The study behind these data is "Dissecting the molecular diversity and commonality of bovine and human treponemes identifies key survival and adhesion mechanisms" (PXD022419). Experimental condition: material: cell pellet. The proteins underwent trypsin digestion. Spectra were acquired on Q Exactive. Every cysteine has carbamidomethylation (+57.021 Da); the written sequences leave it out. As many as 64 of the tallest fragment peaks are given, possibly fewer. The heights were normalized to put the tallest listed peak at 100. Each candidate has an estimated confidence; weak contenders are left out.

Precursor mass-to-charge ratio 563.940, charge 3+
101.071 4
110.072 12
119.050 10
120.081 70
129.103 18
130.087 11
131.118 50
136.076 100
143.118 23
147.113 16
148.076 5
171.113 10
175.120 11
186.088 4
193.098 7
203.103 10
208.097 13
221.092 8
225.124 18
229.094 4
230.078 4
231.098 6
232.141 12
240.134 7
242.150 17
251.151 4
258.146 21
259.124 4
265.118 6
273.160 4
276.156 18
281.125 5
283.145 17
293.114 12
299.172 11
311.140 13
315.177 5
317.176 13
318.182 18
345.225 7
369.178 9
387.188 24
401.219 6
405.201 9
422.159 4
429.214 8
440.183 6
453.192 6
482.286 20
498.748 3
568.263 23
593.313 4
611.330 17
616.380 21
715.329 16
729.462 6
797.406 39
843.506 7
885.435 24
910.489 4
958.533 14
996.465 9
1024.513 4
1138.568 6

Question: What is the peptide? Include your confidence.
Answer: {"YGTTENNIWEHIGR": "confident"}

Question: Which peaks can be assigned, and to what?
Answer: 110.072: imm. H, 136.076: imm. Y, 175.120: y1, 193.098: a2, 221.092: b2, 232.141: y2, 345.225: y3, 429.214: int(IWE), 453.192: int(WEH), 482.286: y4, 593.313: y5-H2O, 611.330: y5, 797.406: y6, 910.489: y7, 1138.568: y9
Likely co-fragmented peptide: LQGLFYEEK/2 at m/z 563.79, with 147.113: y1, 242.150: b2, 276.156: y2, 299.172: b3, 405.201: y3, 568.263: y4, 715.329: y5, 885.435: y7